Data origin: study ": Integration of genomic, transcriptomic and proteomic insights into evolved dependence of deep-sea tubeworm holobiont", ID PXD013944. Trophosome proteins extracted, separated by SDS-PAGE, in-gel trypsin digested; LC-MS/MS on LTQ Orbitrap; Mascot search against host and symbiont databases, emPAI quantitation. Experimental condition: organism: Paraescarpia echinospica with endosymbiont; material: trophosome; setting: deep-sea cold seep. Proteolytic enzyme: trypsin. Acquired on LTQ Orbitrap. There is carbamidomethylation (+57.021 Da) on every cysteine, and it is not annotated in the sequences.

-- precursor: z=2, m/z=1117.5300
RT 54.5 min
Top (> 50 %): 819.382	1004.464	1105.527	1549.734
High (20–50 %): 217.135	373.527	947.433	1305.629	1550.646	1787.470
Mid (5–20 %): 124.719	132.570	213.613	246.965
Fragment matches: y8+ (819.382), y9+ (947.433), y10+ (1004.464), y11+ (1105.527), y13+ (1305.629), y15+ (1549.734)
ID: ISEPGNSPFSLTGQPSACGTAR
Match confidence: 90%
Elemental formula: C93H148N28O34S
Mass error: +0.9 ppm
Cleavages seen: 6 of 21
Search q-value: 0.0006
Neutral mass: 2233.045 Da
Stretches of unproven order: I1-S7, P8-F9, S10-L11, P15-R22